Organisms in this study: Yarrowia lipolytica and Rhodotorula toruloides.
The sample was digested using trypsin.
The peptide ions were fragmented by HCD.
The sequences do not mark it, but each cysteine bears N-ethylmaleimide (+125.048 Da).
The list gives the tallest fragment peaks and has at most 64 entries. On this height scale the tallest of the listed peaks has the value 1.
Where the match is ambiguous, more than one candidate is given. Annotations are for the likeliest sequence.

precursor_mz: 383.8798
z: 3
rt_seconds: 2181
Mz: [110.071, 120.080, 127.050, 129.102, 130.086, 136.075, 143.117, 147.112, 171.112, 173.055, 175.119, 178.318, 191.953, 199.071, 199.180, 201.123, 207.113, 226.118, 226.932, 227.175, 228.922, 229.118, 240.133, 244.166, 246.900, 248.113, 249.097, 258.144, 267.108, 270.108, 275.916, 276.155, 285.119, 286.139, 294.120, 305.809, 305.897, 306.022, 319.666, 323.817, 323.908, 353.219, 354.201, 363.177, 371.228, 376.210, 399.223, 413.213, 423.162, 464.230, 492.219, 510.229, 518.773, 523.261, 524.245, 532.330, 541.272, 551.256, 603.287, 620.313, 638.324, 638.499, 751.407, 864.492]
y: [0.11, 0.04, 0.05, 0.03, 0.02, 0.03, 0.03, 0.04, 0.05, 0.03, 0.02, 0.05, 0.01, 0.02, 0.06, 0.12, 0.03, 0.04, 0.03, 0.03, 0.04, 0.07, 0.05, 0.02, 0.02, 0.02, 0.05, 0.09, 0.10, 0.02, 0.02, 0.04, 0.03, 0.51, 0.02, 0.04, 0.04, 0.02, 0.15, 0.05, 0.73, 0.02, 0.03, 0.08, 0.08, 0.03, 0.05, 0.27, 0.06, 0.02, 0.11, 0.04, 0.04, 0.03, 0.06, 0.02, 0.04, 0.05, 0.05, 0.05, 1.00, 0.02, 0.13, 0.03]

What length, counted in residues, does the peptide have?
Number of residues: 10.

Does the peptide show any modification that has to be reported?
Nope.

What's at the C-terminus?
Lysine, i.e. K.

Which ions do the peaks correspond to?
[(147.112, "y1 +K"), (276.155, "y2 +E"), (413.213, "y3 +H"), (207.113, "y3^2+"), (541.272, "y4 +Q"), (638.324, "y5 +P"), (319.666, "y5^2+"), (751.407, "y6 +L"), (376.210, "y6^2+"), (864.492, "y7 +L"), (518.773, "y9^2+ +GD"), (171.112, "b2 +IG"), (286.139, "b3 +D"), (399.223, "b4 +L"), (129.102, "y1-H2O"), (130.086, "y1-NH3"), (523.261, "y4-H2O"), (524.245, "y4-NH3"), (620.313, "y5-H2O"), (143.117, "a2"), (258.144, "a3"), (371.228, "a4"), (173.055, "int. GD"), (199.180, "int. LL-CO"), (201.123, "int. DL-CO"), (226.118, "int. PQ"), (227.175, "int. LL"), (229.118, "int. DL"), (249.097, "int. HE-H2O"), (267.108, "int. HE"), (363.177, "int. PQH"), (492.219, "int. PQHE"), (110.071, "imm H")]

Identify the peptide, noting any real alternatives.
IGDLLPQHEK
Posterior probability: 0.99